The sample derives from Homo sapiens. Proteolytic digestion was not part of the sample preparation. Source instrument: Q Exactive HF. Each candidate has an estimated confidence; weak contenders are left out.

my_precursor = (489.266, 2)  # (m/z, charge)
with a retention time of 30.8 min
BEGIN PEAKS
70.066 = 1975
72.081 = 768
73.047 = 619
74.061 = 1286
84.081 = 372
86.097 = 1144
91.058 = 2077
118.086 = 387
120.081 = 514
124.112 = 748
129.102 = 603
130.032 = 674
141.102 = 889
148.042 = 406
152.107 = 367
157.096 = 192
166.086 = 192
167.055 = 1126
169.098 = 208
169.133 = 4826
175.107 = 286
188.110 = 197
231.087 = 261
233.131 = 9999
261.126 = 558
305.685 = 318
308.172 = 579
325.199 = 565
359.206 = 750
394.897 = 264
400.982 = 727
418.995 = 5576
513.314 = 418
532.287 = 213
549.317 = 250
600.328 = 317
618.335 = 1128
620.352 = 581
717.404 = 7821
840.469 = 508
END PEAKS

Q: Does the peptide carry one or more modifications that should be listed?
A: Yes, it bears oxidation on M1.

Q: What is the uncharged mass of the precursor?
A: The neutral mass is 976.517 Da, from (m/z − 1.00728) × 2.

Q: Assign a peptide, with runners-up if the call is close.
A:
1) M(ox)IPARFAGV	99%

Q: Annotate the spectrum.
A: P immonium at 70.066 | V immonium at 72.081 | L/I immonium at 86.097 | y1 at 118.086 | F immonium at 120.081 | internal PA-CO at 141.102 | y2-H2O at 157.096 | internal PA at 169.098 | y2 at 175.107 | a2 at 233.131 | b2 at 261.126 | internal PAR at 325.199 | y7 2+ at 359.206 | y5-NH3 at 532.287 | y5 at 549.317 | internal PARFAG at 600.328 | y6 at 620.352 | y7 at 717.404

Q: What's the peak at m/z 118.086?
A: The peak at m/z 118.086 is the ion y1, which here means the last residue (V), charge 1+.